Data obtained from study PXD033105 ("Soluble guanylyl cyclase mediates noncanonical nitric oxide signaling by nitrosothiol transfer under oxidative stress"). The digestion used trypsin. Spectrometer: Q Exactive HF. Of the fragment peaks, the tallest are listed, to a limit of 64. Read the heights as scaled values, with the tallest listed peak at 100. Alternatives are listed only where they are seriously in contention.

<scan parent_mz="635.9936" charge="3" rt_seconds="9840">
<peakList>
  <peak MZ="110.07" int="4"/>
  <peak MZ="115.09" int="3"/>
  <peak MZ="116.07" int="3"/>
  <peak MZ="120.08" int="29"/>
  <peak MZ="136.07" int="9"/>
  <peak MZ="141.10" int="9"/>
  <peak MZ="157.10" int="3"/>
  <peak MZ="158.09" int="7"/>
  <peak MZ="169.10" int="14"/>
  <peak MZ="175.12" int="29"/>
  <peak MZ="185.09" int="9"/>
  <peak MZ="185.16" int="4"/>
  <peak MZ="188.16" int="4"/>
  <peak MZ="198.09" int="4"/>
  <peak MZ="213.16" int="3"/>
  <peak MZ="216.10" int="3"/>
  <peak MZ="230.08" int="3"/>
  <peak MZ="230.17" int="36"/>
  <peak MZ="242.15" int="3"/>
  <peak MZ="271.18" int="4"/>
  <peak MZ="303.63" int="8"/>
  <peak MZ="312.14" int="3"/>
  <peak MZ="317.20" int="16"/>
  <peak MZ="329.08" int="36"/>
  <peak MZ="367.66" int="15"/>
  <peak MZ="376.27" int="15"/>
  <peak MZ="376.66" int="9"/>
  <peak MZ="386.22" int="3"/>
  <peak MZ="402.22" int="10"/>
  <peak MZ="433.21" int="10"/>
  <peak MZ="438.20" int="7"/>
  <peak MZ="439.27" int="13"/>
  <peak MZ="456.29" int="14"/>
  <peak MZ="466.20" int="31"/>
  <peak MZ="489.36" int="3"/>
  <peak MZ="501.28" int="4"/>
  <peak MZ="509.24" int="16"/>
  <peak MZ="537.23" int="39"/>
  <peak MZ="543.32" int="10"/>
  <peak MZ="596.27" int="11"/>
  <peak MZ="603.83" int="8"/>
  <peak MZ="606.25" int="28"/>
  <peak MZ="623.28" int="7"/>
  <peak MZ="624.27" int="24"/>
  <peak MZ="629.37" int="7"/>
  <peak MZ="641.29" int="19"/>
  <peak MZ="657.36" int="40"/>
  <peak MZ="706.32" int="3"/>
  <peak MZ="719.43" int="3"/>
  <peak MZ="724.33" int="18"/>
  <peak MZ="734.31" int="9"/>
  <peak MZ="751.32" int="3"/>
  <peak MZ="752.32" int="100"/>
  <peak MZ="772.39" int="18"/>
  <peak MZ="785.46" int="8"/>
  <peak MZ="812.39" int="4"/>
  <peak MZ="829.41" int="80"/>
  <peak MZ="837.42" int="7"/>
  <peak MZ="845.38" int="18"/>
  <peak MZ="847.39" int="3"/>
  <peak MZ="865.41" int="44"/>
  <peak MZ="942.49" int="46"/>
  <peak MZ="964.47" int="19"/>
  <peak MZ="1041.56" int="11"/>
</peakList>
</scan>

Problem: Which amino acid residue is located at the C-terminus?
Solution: Arginine (R)

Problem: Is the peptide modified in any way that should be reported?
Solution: Yes. What should be reported: a TMT 6/10/11-plex tag on the N-terminus and methylthio (MMTS) blocking on C2.

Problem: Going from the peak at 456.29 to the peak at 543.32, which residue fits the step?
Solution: A residue mass of 87.03, that of serine (S), matches the observed gap of 87.03.

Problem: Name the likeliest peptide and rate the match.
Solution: (tmt)-SC(mmts)ASQLVLGDNSPALR (prob. 0.99)

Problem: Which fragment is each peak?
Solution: 141.10 [PA-CO internal], 157.10 [SP-CO internal], 158.09 [y1-NH3], 169.10 [PA internal], 175.12 [y1], 185.09 [SP internal], 185.16 [LV-CO internal], 198.09 [SQ-H2O internal], 213.16 [LV internal], 216.10 [SQ internal], 230.08 [DN internal], 230.17 [whole tag], 242.15 [QL internal], 271.18 [y2-NH3], 317.20 [b1], 438.20 [a2], 439.27 [y4-NH3], 456.29 [y4], 466.20 [b2], 509.24 [a3], 537.23 [b3], 543.32 [y5], 596.27 [a4], 606.25 [b4-H2O], 624.27 [b4], 657.36 [y6], 724.33 [a5], 734.31 [b5-H2O], 752.32 [b5], 772.39 [y7], 812.39 [y8-NH3], 829.41 [y8], 837.42 [a6], 847.39 [b6-H2O], 865.41 [b6], 942.49 [y9], 964.47 [b7], 1041.56 [y10]